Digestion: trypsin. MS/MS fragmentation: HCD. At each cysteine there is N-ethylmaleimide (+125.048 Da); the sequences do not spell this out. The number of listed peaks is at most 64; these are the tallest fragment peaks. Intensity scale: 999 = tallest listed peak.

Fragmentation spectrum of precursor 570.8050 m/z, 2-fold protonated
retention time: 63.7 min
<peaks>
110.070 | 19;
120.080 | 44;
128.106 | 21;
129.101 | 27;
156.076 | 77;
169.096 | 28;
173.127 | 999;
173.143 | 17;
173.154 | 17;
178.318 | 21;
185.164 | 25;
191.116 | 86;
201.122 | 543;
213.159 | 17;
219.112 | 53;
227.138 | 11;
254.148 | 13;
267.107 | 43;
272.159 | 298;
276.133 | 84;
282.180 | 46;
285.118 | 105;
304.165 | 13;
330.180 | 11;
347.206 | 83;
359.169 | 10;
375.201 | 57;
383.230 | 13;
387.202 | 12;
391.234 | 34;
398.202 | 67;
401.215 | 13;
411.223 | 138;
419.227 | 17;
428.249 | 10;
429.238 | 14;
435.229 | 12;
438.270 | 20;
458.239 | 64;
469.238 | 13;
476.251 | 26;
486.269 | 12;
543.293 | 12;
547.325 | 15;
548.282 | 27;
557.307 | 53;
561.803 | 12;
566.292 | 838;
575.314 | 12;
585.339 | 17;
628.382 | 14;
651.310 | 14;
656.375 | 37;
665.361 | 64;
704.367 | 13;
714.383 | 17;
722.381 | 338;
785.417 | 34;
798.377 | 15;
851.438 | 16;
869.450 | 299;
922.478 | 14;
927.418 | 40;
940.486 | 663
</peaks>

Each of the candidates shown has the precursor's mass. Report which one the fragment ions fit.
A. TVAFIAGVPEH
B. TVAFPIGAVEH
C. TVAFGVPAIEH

C, namely TVAFGVPAIEH. b and y ions with a match: 9 for A, 9 for B and 15 for C.

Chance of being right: 99%
Assigned peaks: 156.076 y(1) +H, 285.118 y(2) +E, 398.202 y(3) +I, 469.238 y(4) +A, 566.292 y(5) +P, 665.361 y(6) +V, 722.381 y(7) +G, 869.450 y(8) +F, 435.229 y(8)++, 940.486 y(9) +A, 201.122 b(2) +TV, 272.159 b(3) +A, 419.227 b(4) +F, 476.251 b(5) +G, 575.314 b(6) +V, 267.107 y(2)-H2O, 548.282 y(5)-H2O, 704.367 y(7)-H2O, 851.438 y(8)-H2O, 922.478 y(9)-H2O, 254.148 b(3)-H2O, 401.215 b(4)-H2O, 458.239 b(5)-H2O, 557.307 b(6)-H2O, 173.127 a(2), 391.234 a(4), 547.325 a(6), 561.803 precursor-H2O++, 169.096 internal PA, 191.116 internal AF-CO, 219.112 internal AF, 276.133 internal AFG, 282.180 internal PAI, 304.165 internal FGV, 375.201 internal VAFG, 411.223 internal PAIE, 110.070 imm H, 120.080 imm F